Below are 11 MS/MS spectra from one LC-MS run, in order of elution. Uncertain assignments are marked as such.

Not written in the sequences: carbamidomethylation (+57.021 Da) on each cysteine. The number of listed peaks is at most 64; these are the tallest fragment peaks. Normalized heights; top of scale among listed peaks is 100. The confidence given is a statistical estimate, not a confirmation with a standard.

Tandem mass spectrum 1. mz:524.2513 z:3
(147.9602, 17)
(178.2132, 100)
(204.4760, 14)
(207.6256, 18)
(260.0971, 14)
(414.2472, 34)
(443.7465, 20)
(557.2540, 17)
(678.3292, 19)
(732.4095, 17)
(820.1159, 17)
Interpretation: SQK[+114.0429]PEAGGCGAPAAR 60%
Explained peaks:
* 207.6256 = y4^2
* 414.2472 = y4
* 557.2540 = y12^2
* 678.3292 = y13^2

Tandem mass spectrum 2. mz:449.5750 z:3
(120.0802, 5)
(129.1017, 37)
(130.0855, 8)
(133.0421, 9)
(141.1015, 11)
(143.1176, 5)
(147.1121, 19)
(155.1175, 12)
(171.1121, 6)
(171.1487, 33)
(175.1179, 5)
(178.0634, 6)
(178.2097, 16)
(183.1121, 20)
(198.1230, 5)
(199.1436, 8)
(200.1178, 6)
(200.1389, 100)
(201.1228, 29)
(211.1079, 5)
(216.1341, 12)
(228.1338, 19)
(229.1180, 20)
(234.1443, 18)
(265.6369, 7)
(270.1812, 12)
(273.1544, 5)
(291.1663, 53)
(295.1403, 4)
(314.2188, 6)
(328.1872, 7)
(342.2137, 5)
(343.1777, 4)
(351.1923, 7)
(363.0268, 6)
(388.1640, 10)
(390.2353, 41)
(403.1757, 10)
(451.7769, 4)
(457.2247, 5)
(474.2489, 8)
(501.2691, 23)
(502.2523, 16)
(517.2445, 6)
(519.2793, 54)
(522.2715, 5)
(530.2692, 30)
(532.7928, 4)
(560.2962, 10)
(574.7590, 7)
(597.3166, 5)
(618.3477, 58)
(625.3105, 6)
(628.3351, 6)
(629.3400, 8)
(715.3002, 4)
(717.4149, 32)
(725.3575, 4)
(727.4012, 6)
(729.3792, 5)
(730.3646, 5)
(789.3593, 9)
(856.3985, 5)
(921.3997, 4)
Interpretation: NICK[+114.0429]VVEVGSK 99%
Molecular formula: C56H99N17O19S
Theoretical neutral mass: 1345.7024 Da
Explained intensity: 71%
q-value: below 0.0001
Explained peaks:
* 129.1017 = y1-H2O
* 130.0855 = y1-NH3
* 133.0421 = C(cam) immonium
* 147.1121 = y1
* 171.1487 = internal-VV-CO
* 199.1436 = internal-VV
* 200.1389 = a2
* 201.1228 = internal-VE-CO
* 211.1079 = b2-NH3
* 216.1341 = y2-H2O
* 228.1338 = b2
* 229.1180 = internal-VE
* 234.1443 = y2
* 273.1544 = y3-H2O
* 291.1663 = y3
* 314.2188 = internal-K[+114.0429]V-CO
* 328.1872 = internal-VVE
* 342.2137 = internal-K[+114.0429]V
* 388.1640 = b3
* 390.2353 = y4
* 403.1757 = internal-CK[+114.0429]
* 501.2691 = y5-H2O
* 502.2523 = y5-NH3
* 519.2793 = y5
* 560.2962 = y9^2
* 618.3477 = y6
* 717.4149 = y7
* 729.3792 = b5

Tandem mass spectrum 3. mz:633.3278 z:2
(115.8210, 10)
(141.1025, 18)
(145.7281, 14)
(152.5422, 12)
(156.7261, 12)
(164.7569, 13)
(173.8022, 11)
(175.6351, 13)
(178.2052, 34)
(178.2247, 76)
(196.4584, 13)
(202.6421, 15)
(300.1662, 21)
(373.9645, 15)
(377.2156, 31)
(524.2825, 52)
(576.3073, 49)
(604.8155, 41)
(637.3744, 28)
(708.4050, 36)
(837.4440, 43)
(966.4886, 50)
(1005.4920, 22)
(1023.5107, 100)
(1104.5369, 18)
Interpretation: K[+114.0429]GEEALFTTR 99%
Molecular formula: C54H88N16O19
Theoretical neutral mass: 1264.6412 Da
Explained intensity: 48%
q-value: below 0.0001
Explained peaks:
* 300.1662 = b2
* 377.2156 = y3
* 524.2825 = y4
* 708.4050 = y6
* 837.4440 = y7
* 966.4886 = y8
* 1005.4920 = y9-H2O
* 1023.5107 = y9

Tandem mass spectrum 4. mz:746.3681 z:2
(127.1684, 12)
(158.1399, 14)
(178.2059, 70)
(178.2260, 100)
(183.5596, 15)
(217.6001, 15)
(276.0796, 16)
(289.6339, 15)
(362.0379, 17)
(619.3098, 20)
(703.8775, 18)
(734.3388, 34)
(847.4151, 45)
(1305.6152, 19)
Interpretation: VSDTK[+114.0429]IDSIEDR 90%
Molecular formula: C60H102N18O26
Theoretical neutral mass: 1490.7213 Da
Explained intensity: 29%
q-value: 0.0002
Explained peaks:
* 619.3098 = y5
* 734.3388 = y6
* 847.4151 = y7
* 1305.6152 = y10

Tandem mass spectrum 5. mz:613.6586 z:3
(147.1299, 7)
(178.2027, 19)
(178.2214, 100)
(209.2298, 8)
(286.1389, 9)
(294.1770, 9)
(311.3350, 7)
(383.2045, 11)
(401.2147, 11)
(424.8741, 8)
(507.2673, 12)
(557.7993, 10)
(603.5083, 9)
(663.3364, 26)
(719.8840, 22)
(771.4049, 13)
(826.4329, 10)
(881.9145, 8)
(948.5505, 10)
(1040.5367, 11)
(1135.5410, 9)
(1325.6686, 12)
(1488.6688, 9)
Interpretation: ASK[+114.0429]IGEVDVEQHTLAK 90%
Molecular formula: C78H131N23O28
Theoretical neutral mass: 1837.9534 Da
Explained intensity: 35%
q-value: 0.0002
Explained peaks:
* 286.1389 = internal-GEV
* 383.2045 = b3-H2O
* 401.2147 = b3
* 507.2673 = b9^2
* 663.3364 = y12^2
* 719.8840 = y13^2
* 826.4329 = y7
* 1040.5367 = y9
* 1325.6686 = y12

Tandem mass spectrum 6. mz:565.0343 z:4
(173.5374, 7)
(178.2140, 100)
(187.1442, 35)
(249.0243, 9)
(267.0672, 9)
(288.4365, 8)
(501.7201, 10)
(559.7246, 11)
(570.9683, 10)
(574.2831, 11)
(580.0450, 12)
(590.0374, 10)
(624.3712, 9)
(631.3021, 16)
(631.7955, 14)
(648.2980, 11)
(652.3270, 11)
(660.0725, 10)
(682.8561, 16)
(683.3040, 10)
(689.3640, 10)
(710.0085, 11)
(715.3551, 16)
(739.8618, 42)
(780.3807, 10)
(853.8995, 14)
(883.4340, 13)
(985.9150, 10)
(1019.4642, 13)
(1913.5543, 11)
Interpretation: LSNHVFNALK[+114.0429]QHAYSEER 90%
Molecular formula: C98H149N31O31
Theoretical neutral mass: 2256.1036 Da
Explained intensity: 21%
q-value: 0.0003
Explained peaks:
* 501.7201 = y8-NH3^2
* 631.3021 = y9^2
* 683.3040 = y5
* 715.3551 = y17^3
* 780.3807 = y12^2
* 853.8995 = y13^2
* 883.4340 = b8
* 1019.4642 = y8

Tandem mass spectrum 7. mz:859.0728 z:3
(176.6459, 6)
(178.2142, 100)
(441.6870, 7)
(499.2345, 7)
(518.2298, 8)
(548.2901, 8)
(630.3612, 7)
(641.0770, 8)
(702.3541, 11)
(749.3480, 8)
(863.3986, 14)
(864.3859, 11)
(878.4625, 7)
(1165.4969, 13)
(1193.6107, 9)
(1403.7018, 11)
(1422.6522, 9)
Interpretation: VSGFK[+114.0429]VYSLGEENSTNNSTGQSR 60%
Explained peaks:
* 548.2901 = b9^2
* 749.3480 = y7
* 863.3986 = y8
* 1165.4969 = y11

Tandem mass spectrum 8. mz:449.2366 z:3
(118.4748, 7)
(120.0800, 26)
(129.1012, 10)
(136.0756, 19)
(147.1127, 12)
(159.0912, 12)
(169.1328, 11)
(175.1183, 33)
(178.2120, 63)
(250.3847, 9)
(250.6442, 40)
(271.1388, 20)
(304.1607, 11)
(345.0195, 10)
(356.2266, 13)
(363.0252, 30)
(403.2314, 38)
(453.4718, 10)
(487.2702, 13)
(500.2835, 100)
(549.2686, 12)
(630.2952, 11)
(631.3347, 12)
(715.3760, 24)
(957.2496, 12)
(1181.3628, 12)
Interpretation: IK[+114.0429]MIDMPVER 99%
Molecular formula: C57H100N16O17S2
Theoretical neutral mass: 1344.6894 Da
Explained intensity: 50%
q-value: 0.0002
Explained peaks:
* 175.1183 = y1
* 250.6442 = y4^2
* 304.1607 = y2
* 356.2266 = b2
* 403.2314 = y3
* 487.2702 = b3
* 500.2835 = y4
* 631.3347 = y5
* 715.3760 = b5

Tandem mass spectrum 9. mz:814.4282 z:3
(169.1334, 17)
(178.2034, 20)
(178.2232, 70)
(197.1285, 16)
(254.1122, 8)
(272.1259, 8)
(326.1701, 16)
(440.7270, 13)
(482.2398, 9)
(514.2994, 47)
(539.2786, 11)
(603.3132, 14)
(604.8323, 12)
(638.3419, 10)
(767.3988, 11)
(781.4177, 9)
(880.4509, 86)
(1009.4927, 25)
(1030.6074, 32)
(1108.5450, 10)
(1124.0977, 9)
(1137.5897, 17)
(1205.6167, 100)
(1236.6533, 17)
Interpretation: VPSSPAVEK[+114.0429]QVPVEPGPDPELR 90%
Molecular formula: C107H173N29O36
Theoretical neutral mass: 2440.2598 Da
Explained intensity: 74%
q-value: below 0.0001
Explained peaks:
* 169.1334 = a2
* 197.1285 = b2
* 254.1122 = internal-PSS-H2O
* 272.1259 = internal-PSS
* 326.1701 = internal-PVE
* 440.7270 = y8^2
* 514.2994 = y4
* 539.2786 = b6
* 603.3132 = y11^2
* 638.3419 = b7
* 767.3988 = b8
* 781.4177 = b14^2
* 880.4509 = y8
* 1009.4927 = y9
* 1108.5450 = y10
* 1137.5897 = b10
* 1205.6167 = y11
* 1236.6533 = b11

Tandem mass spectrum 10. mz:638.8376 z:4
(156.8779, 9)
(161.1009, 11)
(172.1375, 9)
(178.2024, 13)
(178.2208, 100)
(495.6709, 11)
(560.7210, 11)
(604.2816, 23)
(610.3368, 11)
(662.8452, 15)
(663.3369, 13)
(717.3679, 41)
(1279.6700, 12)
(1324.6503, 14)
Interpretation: EGHSK[+114.0429]GPFLVSAPLSTIINWER 60%
Explained peaks:
* 604.2816 = y4
* 662.8452 = b12^2
* 717.3679 = y5
* 1324.6503 = b12

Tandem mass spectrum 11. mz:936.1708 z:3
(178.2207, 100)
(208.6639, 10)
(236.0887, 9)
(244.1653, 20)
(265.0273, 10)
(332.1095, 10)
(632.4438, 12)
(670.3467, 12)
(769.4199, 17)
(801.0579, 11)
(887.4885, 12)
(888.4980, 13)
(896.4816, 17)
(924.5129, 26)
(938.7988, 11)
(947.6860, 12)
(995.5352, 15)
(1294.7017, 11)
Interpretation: LQAK[+114.0429]DVPVAEEVSALFAGELNPVAPK 60%
Explained peaks:
* 244.1653 = y2
* 670.3467 = b5
* 769.4199 = b6
* 924.5129 = y9

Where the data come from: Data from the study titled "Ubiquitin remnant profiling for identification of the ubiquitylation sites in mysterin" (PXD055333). Sample origin: Homo sapiens. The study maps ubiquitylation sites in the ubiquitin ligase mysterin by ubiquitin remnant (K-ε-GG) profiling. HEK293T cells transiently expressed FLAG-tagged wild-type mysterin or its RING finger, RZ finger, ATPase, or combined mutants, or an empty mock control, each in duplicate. Experimental condition: strain: HEK293T; material: cells; genotype: mysterin ATPase mutant (K2426A/K2775A) overexpression; extract: K-ε-GG ubiquitin remnant peptide enrichment. Proteolytic enzyme: trypsin. Fragmentation by HCD; spectra measured on Orbitrap Fusion Lumos.